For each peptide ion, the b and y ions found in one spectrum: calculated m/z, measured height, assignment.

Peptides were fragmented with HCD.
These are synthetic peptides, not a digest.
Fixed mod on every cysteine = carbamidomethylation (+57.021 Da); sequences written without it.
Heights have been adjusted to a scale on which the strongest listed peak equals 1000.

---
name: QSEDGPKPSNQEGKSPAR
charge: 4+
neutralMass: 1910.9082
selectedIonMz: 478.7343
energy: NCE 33
MZ: [172.108, 175.119, 215.624, 216.098, 246.156, 279.672, 308.182, 343.209, 372.704, 390.867, 430.241, 433.565, 436.733, 465.916, 484.923, 493.754, 520.736, 523.266, 537.270, 558.336, 566.280, 585.797, 595.290, 615.357, 649.844, 698.371, 726.881, 744.400, 784.395, 872.458, 986.501, 1040.464, 1073.533, 1170.586]
height: [36, 110, 17, 18, 18, 32, 134, 287, 39, 116, 675, 28, 28, 27, 593, 94, 44, 314, 150, 101, 157, 1000, 209, 538, 70, 26, 31, 214, 33, 47, 12, 11, 20, 27]
annotation: ["y3(2+)", "y1", "y4(2+)", "b2", "y2", "y5(2+)", "y6(2+)", "y3", "y7(2+)", "y11(3+)", "y4", "y12(3+)", "y8(2+)", "y13(3+)", "y14(3+)", "y9(2+)", "b10(2+)", "y15(3+)", "y10(2+)", "y5", "y16(3+)", "y11(2+)", "y17(3+)", "y6", "y12(2+)", "y13(2+)", "y14(2+)", "y7", "y15(2+)", "y8", "y9", "b10", "y10", "y11"]

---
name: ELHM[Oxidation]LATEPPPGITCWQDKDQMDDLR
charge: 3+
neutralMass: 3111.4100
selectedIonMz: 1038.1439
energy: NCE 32
MZ: [175.119, 288.203, 380.193, 403.230, 510.743, 527.228, 640.312, 711.349, 777.356, 812.397, 892.383, 925.434, 941.440, 989.443, 1020.478, 1037.970, 1038.492, 1086.496, 1135.505, 1449.643, 1977.879]
height: [59, 304, 198, 76, 51, 97, 68, 65, 81, 30, 46, 40, 84, 85, 107, 151, 1000, 401, 55, 35, 34]
annotation: ["y1", "y2", "b3", "y3", "y8(2+)", "b4", "b5", "b6", "y6", "b7", "y7", "b16(2+)", "b8", "y16(2+)", "y8", "y17(2+)", "b9", "y18(2+)", "y9", "y11", "y16"]

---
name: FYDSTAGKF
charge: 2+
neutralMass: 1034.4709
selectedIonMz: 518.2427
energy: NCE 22
MZ: [166.086, 294.181, 311.139, 351.203, 422.240, 426.166, 444.709, 513.198, 523.287, 610.320, 685.283, 725.346, 888.410]
height: [211, 17, 310, 52, 78, 131, 33, 28, 70, 173, 22, 1000, 207]
annotation: ["y1", "y2", "b2", "y3", "y4", "b3", "y8(2+)", "b4", "y5", "y6", "b6", "y7", "y8"]

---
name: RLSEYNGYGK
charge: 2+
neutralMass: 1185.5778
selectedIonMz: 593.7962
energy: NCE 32
MZ: [147.113, 204.134, 270.192, 325.169, 357.224, 367.198, 382.190, 410.701, 424.219, 486.267, 520.743, 538.262, 649.330, 701.325, 763.373, 820.395, 830.368, 917.400, 983.458, 1030.484, 1040.480]
height: [319, 1000, 44, 12, 42, 186, 43, 143, 178, 249, 21, 64, 221, 59, 226, 865, 10, 51, 547, 42, 351]
annotation: ["y1", "y2", "b2", "b5(2+)", "b3", "y3", "b6(2+)", "b7(2+)", "y4", "b4", "b9(2+)", "y5", "b5", "y6", "b6", "b7", "y7", "y8", "b8", "y9", "b9"]

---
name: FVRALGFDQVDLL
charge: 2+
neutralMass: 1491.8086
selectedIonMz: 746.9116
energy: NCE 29
MZ: [132.102, 245.186, 247.144, 360.213, 396.232, 403.245, 453.745, 459.281, 474.282, 517.775, 567.309, 587.366, 624.822, 644.388, 681.364, 791.456, 906.483, 1034.542, 1133.610, 1246.679, 1248.637, 1361.721]
height: [56, 347, 64, 46, 10, 142, 232, 14, 88, 407, 143, 420, 444, 132, 44, 412, 427, 572, 328, 38, 1000, 63]
annotation: ["y1", "y2", "b2", "y3", "b7(2+)", "b3", "b8(2+)", "y4", "b4", "b9(2+)", "b10(2+)", "b5", "b11(2+)", "b6", "b12(2+)", "b7", "b8", "b9", "b10", "y11", "b11", "b12"]

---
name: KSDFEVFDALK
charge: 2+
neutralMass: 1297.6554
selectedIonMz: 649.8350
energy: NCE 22
MZ: [147.113, 216.134, 260.197, 331.161, 331.234, 446.261, 478.230, 484.722, 576.782, 593.329, 607.272, 692.398, 706.341, 821.440, 853.409, 968.436, 1039.473, 1083.536, 1152.557, 1170.568]
height: [500, 183, 168, 371, 703, 114, 81, 49, 27, 235, 147, 223, 156, 178, 72, 492, 271, 287, 420, 1000]
annotation: ["y1", "b2", "y2", "b3", "y3", "y4", "b4", "b8(2+)", "b10(2+)", "y5", "b5", "y6", "b6", "y7", "b7", "b8", "b9", "y9", "b10", "y10"]

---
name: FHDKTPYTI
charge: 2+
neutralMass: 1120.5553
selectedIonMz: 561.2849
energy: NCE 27
MZ: [132.102, 233.150, 285.135, 363.682, 396.213, 400.162, 445.214, 487.751, 493.266, 495.738, 528.257, 594.313, 629.304, 722.408, 726.357, 837.435, 889.420, 974.494, 990.468]
height: [145, 573, 981, 49, 40, 138, 245, 1000, 308, 503, 92, 78, 272, 96, 43, 774, 333, 39, 114]
annotation: ["y1", "y2", "b2", "b6(2+)", "y3", "b3", "b7(2+)", "y8(2+)", "y4", "b8(2+)", "b4", "y5", "b5", "y6", "b6", "y7", "b7", "y8", "b8"]